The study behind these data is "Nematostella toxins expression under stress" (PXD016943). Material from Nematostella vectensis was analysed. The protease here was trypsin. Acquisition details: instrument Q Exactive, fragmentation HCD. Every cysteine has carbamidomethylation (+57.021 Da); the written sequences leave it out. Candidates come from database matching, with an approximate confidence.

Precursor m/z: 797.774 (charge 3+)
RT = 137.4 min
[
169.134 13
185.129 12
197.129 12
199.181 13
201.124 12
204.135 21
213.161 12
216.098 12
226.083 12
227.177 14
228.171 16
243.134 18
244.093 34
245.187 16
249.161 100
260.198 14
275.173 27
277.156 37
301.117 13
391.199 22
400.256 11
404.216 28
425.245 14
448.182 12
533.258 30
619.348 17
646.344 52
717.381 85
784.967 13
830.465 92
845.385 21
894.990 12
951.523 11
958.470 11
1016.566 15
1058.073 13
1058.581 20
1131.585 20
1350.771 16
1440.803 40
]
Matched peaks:
m/z 204.135: y2
m/z 275.173: y3
m/z 404.216: y4
m/z 533.258: y5
m/z 646.344: y6
m/z 717.381: y7
m/z 830.465: y8
m/z 1016.566: y10
m/z 1131.585: y11
m/z 1440.803: y14
m/z 1058.073: y20++
m/z 277.156: b2
m/z 391.199: b3
m/z 249.161: a2
m/z 169.134: internal PV-CO
m/z 185.129: internal LA
m/z 197.129: internal PV
m/z 213.161: internal VI
m/z 216.098: internal NE-CO
m/z 226.083: internal NE-H2O
m/z 228.171: internal VK
m/z 243.134: internal LE
m/z 244.093: internal NE
m/z 301.117: internal NEG
m/z 448.182: internal NEGF
m/z 1058.581: y20++ iso1
Peptide: LYNEGFVKPVIDSVLALEEAGK [0.99]
Formula: C110H175N25O34; Monoisotopic mass: 2390.2733 Da; Intensity explained: 80%; Bonds covered: 12 of 21; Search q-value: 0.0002; Measured neutral mass: 2390.300 Da